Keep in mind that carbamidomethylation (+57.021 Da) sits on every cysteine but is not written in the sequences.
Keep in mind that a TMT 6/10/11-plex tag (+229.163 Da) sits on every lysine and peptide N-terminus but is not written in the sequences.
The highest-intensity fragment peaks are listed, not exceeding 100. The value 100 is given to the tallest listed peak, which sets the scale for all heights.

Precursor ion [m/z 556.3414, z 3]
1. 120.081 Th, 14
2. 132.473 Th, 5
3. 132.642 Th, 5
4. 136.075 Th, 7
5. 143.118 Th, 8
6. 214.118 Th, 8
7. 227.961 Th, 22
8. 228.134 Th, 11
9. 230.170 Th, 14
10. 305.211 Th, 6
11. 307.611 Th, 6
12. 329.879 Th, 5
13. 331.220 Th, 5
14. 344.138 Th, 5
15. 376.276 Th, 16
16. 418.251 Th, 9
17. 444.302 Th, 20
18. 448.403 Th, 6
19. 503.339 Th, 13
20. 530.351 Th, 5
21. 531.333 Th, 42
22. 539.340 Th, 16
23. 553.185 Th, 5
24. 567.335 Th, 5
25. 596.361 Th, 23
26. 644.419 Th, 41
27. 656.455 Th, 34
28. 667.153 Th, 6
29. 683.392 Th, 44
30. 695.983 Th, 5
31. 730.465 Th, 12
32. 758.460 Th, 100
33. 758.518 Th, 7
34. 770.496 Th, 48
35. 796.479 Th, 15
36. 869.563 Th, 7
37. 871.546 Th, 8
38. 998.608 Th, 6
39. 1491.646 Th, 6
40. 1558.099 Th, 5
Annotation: 758.460 [b5], 683.392 [y4], 531.333 [b3], 644.419 [b4], 596.361 [y3], 376.276 [y1], 539.340 [y2], 796.479 [y5], 230.170 [whole tag], 503.339 [a3], 730.465 [a5], 228.134 [int LN], 418.251 [b2], 871.546 [b6], 136.075 [Imm-Y]
Peptide call: STLLNILSGYK, 99%
Precursor mass error: -2.8 ppm
Explained intensity: 59%
Bond coverage: 9 of 10
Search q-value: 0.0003

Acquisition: The sample was sourced from Drosophila melanogaster. Sample details: material: embryos; time: 18-24 h after egg laying; extract: anti-HA immunoprecipitation; mixed conditions: BRWD3-HA IP and Oregon-R control IP, 3 replicates each. The enzyme used for digestion was trypsin. Fragmentation: HCD; instrument: Orbitrap Fusion.